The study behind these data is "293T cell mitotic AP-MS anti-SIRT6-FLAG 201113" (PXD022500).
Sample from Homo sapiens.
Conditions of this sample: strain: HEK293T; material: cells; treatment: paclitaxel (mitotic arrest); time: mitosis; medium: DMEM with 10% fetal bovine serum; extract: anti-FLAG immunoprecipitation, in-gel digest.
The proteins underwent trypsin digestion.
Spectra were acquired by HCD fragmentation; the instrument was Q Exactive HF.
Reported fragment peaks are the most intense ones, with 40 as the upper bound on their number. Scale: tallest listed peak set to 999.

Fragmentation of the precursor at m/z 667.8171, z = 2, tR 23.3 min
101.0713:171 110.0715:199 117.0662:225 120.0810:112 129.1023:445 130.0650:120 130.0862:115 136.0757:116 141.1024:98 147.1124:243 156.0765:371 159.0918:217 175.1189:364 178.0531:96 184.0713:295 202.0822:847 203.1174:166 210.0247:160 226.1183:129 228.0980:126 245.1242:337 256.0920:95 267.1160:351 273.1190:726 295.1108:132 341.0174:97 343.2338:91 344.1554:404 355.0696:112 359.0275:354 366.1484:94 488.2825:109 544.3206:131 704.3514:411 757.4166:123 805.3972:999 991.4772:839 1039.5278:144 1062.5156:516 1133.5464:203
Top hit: (+57.02)-SGAAWTC(+57.02)QQLR
Chance of being right: 0.75
Other candidates: none close
Precursor neutral mass: 1333.620 Da
Ions assigned: 101.0713 immonium Q, 117.0662 a1, 159.0918 immonium W, 175.1189 y1, 184.0713 b2-H2O, 202.0822 b2, 245.1242 a3, 273.1190 b3, 344.1554 b4, 544.3206 y4, 704.3514 y5, 805.3972 y6, 991.4772 y7, 1062.5156 y8, 1133.5464 y9